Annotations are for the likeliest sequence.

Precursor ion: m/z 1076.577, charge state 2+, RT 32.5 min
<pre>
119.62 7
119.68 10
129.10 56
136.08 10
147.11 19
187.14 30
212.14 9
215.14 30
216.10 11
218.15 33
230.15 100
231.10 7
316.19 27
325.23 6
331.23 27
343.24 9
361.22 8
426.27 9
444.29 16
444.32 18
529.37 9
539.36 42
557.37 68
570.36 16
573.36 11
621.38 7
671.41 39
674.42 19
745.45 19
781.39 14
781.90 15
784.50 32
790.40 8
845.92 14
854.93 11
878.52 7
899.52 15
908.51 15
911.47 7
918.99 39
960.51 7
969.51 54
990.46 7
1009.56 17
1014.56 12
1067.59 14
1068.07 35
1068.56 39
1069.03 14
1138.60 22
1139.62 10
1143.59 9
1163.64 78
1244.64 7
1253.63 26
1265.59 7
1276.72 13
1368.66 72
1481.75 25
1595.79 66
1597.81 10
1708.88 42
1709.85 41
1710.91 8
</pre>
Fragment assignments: {"129.10": "y1-H2O+", "136.08": "Y immonium", "147.11": "y1+", "187.14": "a2+", "212.14": "TK-H2O internal", "215.14": "b2+", "218.15": "y2+", "230.15": "TK internal", "231.10": "ET internal", "316.19": "b3+", "325.23": "ITK-H2O internal", "331.23": "y3+", "343.24": "ITK internal", "426.27": "b4-H2O+", "444.29": "b4+", "444.32": "y4+", "529.37": "a5+", "539.36": "b5-H2O+", "557.37": "b5+", "573.36": "y5+", "671.41": "b6+", "674.42": "y6+", "745.45": "y7+", "781.39": "b14-H2O++", "781.90": "b14-NH3++", "784.50": "b7+", "790.40": "b14++", "845.92": "b15-H2O++", "854.93": "b15++", "899.52": "b8+", "908.51": "y8+", "911.47": "b16++", "918.99": "y16++", "960.51": "y17-H2O++", "969.51": "y17++", "1009.56": "y9+", "1014.56": "b9+", "1068.07": "precursor-NH3++", "1138.60": "y10+", "1143.59": "b10+", "1244.64": "b11+", "1253.63": "y11+", "1368.66": "y12+", "1481.75": "y13+", "1595.79": "y14+", "1708.88": "y15+"}
Call: TITKLNIDDETYATELLAK
How sure: 0.99
Backbone bonds with an ion: 17 of 18 | Protein match: Methanogenesis marker protein 17 (MMP0656, Q6LZH2) | Residues whose order the peaks leave open: T1-I2

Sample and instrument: The study covers Nitratidesulfovibrio vulgaris str. Hildenborough and Methanococcus maripaludis S2. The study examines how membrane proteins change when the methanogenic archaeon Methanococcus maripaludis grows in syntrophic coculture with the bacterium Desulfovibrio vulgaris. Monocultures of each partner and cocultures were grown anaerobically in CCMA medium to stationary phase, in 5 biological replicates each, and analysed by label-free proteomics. Sample conditions: treatment: monoculture; material: whole cells; medium: CCMA medium, anaerobic, 37 °C; time: stationary phase. Protein cleavage by trypsin. MS2 spectra: HCD, acquired on Orbitrap Exploris 480.